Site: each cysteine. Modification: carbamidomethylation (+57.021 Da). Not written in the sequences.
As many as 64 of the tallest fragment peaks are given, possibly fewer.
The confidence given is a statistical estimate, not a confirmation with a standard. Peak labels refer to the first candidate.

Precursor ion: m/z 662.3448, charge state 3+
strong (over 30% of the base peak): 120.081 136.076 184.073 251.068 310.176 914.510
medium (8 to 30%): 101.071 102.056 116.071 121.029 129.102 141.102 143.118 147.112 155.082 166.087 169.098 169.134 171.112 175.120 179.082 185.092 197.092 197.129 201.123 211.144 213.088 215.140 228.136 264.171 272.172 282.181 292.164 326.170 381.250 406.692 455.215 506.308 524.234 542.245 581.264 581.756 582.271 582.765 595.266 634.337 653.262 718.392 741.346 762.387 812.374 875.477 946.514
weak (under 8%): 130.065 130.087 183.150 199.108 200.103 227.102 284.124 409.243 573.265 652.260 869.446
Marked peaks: immonium Q (101.071) | immonium E (102.056) | y1-H2O (129.102) | y1-NH3 (130.087) | y1 (147.112) | a2 (169.134) | b2 (197.129) | y4-NH3^2 (201.123) | b3 (326.170) | b4 (455.215) | b5-H2O (524.234) | b5 (542.245) | b6-H2O (595.266) | y6 (634.337) | b7 (741.346) | y7 (762.387) | b8 (812.374) | y8 (875.477) | y9 (946.514)
Sequences that fit:
1. (+26.02)-LGEESAQAVQAIQESIASK (prob. 0.85)
Modified residues: an acetaldehyde adduct on the N-terminus; Precursor error: +0.6 ppm; Intensity explained: 24%; Backbone bonds with an ion: 11 of 18; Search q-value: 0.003; Protein match: V-type proton ATPase subunit G (D9Q98_008603, A0A9D4YUD8); Location: 75-93; Protein's organism: Chlorella vulgaris; Measured neutral mass: 1984.013 Da

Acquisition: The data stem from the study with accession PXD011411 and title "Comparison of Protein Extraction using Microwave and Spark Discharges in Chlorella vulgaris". The material is from Chlorella vulgaris. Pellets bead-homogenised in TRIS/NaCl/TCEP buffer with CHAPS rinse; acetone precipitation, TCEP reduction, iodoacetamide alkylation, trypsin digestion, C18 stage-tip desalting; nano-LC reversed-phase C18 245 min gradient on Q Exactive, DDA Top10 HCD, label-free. Conditions of this sample: material: whole cells; treatment: spark discharge; extract: pellet; time: directly processed. Cleaved with trypsin. Acquisition: HCD on Q Exactive.